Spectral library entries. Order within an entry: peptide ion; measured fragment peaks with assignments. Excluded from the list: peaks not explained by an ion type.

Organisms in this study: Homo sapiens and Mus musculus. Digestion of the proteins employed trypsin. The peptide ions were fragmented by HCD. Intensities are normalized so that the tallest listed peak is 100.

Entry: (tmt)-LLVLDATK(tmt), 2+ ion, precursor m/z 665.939
<pre>
230.170,100 whole tag
315.260,22 a1
343.255,46 b1
376.276,39 y1
428.344,6 a2
456.339,50 b2
477.325,12 y2
527.409,7 a3
548.363,48 y3
555.410,34 b3
663.391,25 y4
668.495,14 b4
776.473,31 y5
783.520,30 b5
854.559,8 b6
875.544,24 y6
988.631,21 y7
</pre>
Conf.: near certain

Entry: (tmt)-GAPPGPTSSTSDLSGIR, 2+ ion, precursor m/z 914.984
<pre>
143.116,4 int GI-CO
155.082,4 int PG
158.092,5 y1-NH3
171.111,5 int GI
175.118,23 y1
230.169,60 whole tag
259.196,11 a1
287.191,50 b1
288.200,5 y2
328.199,5 y3-NH3
330.233,84 a2
345.221,7 y3
358.228,100 b2
427.287,5 a3
432.256,8 y4
455.281,16 b3
545.340,73 y5
609.355,17 b5
610.809,6 y12++
687.844,14 y14++
736.371,66 y15++
747.392,6 y7
848.439,7 y8
935.481,16 y9
1022.495,13 y10
1123.558,13 y11
1220.602,12 y12
1277.626,27 y13
1284.605,11 b12
1374.676,36 y14
1453.714,10 y15-H2O
1471.731,48 y15
</pre>
Conf.: near certain

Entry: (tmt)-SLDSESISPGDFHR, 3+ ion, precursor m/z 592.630
<pre>
110.071,43 Imm-H
120.080,24 Imm-F
158.092,14 y1-NH3
175.118,100 y1
230.169,82 whole tag
317.201,11 b1
364.675,28 y6++
430.282,11 b2
459.244,29 y3
527.302,15 b3-H2O
545.311,44 b3
574.265,11 y4
614.331,17 b4-H2O
631.295,33 y5
632.336,27 b4
711.313,13 y6-NH3
728.346,60 y6
761.387,53 b5
815.375,38 y7
830.408,41 b6-H2O
848.419,59 b6
</pre>
Conf.: near certain